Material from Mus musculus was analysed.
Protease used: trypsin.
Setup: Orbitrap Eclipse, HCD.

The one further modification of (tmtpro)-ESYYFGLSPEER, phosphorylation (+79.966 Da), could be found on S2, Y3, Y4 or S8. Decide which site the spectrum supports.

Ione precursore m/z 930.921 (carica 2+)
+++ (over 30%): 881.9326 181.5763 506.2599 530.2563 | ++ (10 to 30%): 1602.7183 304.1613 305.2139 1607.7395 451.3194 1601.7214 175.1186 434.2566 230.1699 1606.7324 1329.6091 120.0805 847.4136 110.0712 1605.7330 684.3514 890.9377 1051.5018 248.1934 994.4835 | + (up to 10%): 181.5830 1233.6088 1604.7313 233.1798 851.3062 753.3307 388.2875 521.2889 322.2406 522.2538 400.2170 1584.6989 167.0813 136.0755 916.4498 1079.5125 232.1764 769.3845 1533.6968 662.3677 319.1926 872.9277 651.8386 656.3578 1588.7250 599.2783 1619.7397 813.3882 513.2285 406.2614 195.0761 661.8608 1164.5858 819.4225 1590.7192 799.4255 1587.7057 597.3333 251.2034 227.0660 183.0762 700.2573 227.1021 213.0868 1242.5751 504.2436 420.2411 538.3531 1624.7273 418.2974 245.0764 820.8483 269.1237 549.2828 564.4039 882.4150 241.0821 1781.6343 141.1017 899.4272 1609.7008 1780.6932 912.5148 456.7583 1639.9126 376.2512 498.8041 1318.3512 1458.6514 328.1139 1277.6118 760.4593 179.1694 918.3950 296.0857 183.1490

Localized to S8: (tmtpro)-ESYYFGLS(ph)PEER. It is S8, and not Y4, that fits b(4) at 847.4136, b(5) at 994.4835 and b(6) at 1051.5018. b(3) at 684.3514, b(4) at 847.4136 and b(6) at 1051.5018 can be matched with the modification on S8, but not with it on Y3. The fragment evidence, b(3) at 684.3514, b(4) at 847.4136 and b(6) at 1051.5018, agrees with S8 but not with S2.

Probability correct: 0.99
Peak labels:
  120.0805 immonium F
  136.0755 immonium Y
  175.1186 y(1)
  304.1613 y(2)
  305.2139 cleaved tag
  406.2614 a(1)
  434.2566 b(1)
  513.2285 y(4)-NH3
  521.2889 b(2)
  530.2563 y(4)
  599.2783 y(5)-H3PO4
  656.3578 a(3)
  684.3514 b(3)
  769.3845 y(7)-H3PO4
  819.4225 a(4)
  847.4136 b(4)
  881.9326 precursor-H3PO4++
  916.4498 y(8)-H3PO4
  994.4835 b(5)
  1051.5018 b(6)
  1079.5125 y(9)-H3PO4
  1164.5858 b(7)
  1233.6088 b(8)-H3PO4
  1242.5751 y(10)-H3PO4
  1329.6091 y(11)-H3PO4